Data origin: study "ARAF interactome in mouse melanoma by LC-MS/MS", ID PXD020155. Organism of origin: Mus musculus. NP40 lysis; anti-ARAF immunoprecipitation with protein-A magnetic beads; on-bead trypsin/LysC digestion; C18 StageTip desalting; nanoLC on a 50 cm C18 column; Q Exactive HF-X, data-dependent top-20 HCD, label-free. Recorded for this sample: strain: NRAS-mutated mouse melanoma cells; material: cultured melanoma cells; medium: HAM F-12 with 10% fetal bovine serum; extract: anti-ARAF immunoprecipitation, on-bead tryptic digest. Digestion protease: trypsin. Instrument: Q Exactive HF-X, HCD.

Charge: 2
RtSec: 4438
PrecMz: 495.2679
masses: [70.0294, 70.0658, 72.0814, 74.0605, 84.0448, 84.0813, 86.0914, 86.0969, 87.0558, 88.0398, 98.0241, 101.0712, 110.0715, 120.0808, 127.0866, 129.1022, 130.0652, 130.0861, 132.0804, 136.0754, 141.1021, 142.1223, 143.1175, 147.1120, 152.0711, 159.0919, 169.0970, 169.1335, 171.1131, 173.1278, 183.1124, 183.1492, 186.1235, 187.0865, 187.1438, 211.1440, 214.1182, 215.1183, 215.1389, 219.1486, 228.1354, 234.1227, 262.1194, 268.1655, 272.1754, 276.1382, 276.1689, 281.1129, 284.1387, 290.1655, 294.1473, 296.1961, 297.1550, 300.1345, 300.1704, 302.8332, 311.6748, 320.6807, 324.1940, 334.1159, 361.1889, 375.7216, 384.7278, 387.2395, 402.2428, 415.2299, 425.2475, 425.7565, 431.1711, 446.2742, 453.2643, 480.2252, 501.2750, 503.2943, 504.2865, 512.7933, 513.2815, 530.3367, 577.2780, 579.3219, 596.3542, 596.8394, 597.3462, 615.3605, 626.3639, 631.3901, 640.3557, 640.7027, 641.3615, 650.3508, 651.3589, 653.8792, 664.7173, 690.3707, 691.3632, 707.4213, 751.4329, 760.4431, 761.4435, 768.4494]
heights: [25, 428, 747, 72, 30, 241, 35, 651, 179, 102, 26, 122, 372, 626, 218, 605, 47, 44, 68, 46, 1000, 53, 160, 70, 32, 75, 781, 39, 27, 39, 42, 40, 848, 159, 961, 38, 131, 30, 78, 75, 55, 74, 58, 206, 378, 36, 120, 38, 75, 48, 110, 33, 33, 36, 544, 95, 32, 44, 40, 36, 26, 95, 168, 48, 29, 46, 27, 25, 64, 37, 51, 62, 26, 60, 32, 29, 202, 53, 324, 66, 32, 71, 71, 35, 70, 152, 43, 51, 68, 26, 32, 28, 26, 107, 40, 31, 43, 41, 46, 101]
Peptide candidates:
1) LWIPWM(ox)K, confident
Chemical formula: C50H72N10O9S; Share of listed intensity explained: 27%; Cleavages seen: 5 of 6; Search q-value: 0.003; Source protein: Filamin A-interacting protein 1-like (Filip1l, Q6P6L0); Protein's organism: Mus musculus
Interpreted peaks:
70.0658: imm. P
84.0813: imm. K-NH3
86.0969: imm. L/I
129.1022: y(1)-H2O
130.0861: y(1)-NH3
147.1120: y(1)
159.0919: imm. W
272.1754: a(2)
276.1382: y(2)-H2O
294.1473: y(2)
300.1704: b(2)
480.2252: y(3)
513.2815: y(4)-CH4SO
577.2780: y(4)
626.3639: y(5)-CH4SO